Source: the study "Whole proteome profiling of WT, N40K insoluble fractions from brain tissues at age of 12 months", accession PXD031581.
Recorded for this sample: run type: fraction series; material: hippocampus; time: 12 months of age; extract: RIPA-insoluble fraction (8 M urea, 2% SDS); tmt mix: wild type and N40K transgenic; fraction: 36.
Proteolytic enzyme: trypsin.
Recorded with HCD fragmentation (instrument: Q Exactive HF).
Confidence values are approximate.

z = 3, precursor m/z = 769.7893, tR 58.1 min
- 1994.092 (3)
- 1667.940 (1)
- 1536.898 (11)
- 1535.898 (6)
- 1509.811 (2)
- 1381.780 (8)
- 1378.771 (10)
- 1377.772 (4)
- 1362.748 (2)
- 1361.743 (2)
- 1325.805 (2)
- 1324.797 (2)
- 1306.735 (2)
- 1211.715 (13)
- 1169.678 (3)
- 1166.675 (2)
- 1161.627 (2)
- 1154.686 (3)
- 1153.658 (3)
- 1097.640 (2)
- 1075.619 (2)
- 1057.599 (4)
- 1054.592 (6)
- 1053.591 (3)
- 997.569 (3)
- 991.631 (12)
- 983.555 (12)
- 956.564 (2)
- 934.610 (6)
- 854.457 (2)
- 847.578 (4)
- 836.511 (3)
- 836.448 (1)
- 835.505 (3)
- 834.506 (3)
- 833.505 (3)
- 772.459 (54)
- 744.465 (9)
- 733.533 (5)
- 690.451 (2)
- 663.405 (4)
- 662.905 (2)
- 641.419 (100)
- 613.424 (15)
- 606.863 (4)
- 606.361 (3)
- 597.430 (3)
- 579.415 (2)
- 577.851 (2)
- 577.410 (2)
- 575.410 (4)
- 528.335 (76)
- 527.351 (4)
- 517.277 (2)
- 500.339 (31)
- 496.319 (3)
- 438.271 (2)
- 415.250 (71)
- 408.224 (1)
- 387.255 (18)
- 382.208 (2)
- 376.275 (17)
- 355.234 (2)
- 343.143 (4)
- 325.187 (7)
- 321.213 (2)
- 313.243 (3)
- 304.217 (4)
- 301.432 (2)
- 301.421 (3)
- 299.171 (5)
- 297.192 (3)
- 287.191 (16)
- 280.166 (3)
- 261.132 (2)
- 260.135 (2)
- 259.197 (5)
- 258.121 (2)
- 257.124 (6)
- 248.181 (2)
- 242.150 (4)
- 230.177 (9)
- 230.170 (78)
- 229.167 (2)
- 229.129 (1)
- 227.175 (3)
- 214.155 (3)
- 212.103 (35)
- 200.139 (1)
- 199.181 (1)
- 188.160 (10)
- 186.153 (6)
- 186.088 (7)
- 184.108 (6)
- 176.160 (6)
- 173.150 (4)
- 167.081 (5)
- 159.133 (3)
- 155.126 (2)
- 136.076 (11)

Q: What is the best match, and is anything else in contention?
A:
- [TMT6plex]-GQILMPNIGYGSNK[TMT6plex]K[TMT6plex] [high, 99%]

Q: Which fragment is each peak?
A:
* 136.076 = Imm-Y
* 184.108 = internal-PN-CO
* 199.181 = internal-IL-CO
* 212.103 = internal-PN
* 214.155 = internal-QI-CO
* 227.175 = internal-IL
* 230.170 = intact tag
* 242.150 = internal-QI
* 259.197 = a1
* 287.191 = b1
* 325.187 = internal-PNI
* 343.143 = internal-MPN
* 355.234 = internal-QIL
* 376.275 = y1
* 382.208 = internal-PNIG
* 387.255 = a2
* 415.250 = b2
* 496.319 = y5++
* 500.339 = a3
* 528.335 = b3
* 577.851 = y6++
* 606.361 = y7++
* 606.863 = y7++ isotope
* 613.424 = a4
* 641.419 = b4
* 662.905 = y8++
* 663.405 = y8++ isotope
* 733.533 = y2
* 744.465 = a5
* 772.459 = b5
* 847.578 = y3
* 934.610 = y4
* 983.555 = b7
* 991.631 = y5
* 1153.658 = b9
* 1154.686 = y6
* 1211.715 = y7
* 1324.797 = y8
* 1325.805 = y8 isotope
* 1535.898 = y10
* 1536.898 = y10 isotope